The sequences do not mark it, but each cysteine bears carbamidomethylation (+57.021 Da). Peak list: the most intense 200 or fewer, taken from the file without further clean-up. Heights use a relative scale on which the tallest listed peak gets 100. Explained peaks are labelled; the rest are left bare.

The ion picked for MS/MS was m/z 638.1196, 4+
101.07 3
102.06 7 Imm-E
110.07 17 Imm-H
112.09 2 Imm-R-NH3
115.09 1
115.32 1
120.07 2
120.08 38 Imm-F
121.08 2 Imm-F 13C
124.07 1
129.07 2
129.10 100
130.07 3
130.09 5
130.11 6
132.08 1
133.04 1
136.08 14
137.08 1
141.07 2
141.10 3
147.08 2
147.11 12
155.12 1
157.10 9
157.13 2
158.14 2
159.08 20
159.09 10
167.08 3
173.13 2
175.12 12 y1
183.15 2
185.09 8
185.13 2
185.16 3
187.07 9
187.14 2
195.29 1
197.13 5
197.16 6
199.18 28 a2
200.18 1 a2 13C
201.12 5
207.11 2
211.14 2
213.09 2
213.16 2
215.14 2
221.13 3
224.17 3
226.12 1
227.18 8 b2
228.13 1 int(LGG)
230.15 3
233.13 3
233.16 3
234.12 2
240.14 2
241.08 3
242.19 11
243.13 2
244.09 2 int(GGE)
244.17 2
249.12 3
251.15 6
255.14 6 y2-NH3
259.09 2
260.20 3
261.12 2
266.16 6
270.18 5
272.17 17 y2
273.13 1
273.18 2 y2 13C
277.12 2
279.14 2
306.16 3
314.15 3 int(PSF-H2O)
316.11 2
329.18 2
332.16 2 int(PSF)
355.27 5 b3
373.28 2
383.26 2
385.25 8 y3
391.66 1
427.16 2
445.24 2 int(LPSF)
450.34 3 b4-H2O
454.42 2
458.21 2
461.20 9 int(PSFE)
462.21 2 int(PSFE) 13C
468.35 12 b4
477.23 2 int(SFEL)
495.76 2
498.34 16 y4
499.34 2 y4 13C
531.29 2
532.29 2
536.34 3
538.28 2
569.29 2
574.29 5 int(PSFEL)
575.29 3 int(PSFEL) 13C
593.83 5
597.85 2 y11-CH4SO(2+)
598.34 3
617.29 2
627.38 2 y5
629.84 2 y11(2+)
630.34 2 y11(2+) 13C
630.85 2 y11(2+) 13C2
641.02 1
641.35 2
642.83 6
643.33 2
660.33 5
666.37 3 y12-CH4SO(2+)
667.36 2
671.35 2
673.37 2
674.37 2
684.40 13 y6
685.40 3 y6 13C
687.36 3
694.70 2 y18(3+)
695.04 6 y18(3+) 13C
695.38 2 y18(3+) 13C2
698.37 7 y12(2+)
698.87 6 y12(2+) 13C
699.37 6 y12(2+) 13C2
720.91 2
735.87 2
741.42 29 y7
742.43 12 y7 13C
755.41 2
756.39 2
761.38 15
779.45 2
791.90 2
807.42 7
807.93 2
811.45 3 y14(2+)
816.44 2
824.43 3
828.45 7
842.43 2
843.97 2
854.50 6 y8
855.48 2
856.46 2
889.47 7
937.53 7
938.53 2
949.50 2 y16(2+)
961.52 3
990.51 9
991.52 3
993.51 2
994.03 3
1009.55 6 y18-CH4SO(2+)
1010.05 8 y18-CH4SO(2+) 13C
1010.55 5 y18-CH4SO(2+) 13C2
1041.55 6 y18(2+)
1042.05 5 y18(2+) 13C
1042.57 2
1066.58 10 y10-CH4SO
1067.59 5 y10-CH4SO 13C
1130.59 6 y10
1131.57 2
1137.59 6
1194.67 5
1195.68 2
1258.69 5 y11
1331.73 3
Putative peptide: ILKLPSFELLHKEM[+15.9949]LGGEIIPR (0.99)
PTMs: oxidation on M14; Formula: C118H197N29O31S; Calculated mass: 2548.4451 Da; Matched intensity: 43%; Bond coverage: 16 of 21; Residues whose order the peaks leave open: P5-S6, F7-E8, E13-M14

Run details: Species sampled: Homo sapiens. enzyme=trypsin. Tandem mass spectra were obtained by HCD.